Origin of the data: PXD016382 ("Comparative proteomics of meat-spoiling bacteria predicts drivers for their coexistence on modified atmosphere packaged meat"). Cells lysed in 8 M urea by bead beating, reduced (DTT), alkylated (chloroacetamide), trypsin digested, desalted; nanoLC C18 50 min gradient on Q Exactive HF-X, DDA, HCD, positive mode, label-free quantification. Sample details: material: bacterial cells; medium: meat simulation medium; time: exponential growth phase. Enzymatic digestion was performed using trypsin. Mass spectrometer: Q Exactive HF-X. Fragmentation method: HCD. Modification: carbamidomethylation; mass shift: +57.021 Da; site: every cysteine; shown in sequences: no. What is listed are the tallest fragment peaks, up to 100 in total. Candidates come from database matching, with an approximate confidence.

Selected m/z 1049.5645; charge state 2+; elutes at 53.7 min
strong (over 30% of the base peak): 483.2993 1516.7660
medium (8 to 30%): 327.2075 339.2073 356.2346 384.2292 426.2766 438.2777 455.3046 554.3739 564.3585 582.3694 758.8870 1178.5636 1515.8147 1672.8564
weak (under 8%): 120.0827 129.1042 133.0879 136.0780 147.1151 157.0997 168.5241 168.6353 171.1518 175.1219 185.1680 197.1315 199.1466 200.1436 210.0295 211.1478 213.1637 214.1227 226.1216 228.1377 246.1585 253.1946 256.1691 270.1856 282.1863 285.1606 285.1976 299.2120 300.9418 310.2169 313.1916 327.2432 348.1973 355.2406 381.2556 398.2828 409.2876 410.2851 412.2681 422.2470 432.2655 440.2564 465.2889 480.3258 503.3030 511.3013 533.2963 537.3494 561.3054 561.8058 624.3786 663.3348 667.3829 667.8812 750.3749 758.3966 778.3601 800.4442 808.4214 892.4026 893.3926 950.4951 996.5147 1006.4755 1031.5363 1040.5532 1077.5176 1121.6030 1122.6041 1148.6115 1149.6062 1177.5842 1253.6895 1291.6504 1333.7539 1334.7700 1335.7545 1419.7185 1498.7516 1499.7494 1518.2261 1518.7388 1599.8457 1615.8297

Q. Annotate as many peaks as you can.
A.
y1 +R: 175.1219
y2 +A: 246.1585
y4 +SV: 432.2655
y5 +A: 503.3030
y6 +C: 663.3348
y7 +D: 778.3601
y8 +N(deam): 893.3926
y9 +I: 1006.4755
y10 +A: 1077.5176
y11 +T: 1178.5636
y12 +I: 1291.6504
y13 +Q: 1419.7185
y14 +P: 1516.7660
y14++: 758.8870
y15 +V: 1615.8297
y15++: 808.4214
y16 +G: 1672.8564
y19++ +AGV: 950.4951
b2 +VV: 199.1466
b3 +A: 270.1856
b4 +G: 327.2075
b5 +V: 426.2766
b6 +G: 483.2993
b7 +V: 582.3694
y14-H2O: 1498.7516
y14-NH3: 1499.7494
y14-NH3++: 750.3749
b6-H2O: 465.2889
b7-H2O: 564.3585
a2: 171.1518
a4: 299.2120
a5: 398.2828
a6: 455.3046
a7: 554.3739
prec-H2O++: 1040.5532
internal-GV-CO: 129.1042
internal-GV: 157.0997
internal-VP: 197.1315
internal-GVG: 214.1227
internal-PQ: 226.1216
internal-VAG: 228.1377
internal-VGV: 256.1691
internal-AGVG: 285.1606
internal-GVGV: 313.1916
internal-PQI: 339.2073
internal-VPQI: 438.2777
internal-PQIT: 440.2564
internal-PQITAI: 624.3786

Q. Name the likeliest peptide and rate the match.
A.
  VVAGVGVPQITAIN(deam)DCASVAR [very strong]

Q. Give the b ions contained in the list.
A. b2, b3, b4, b5, b6 and b7.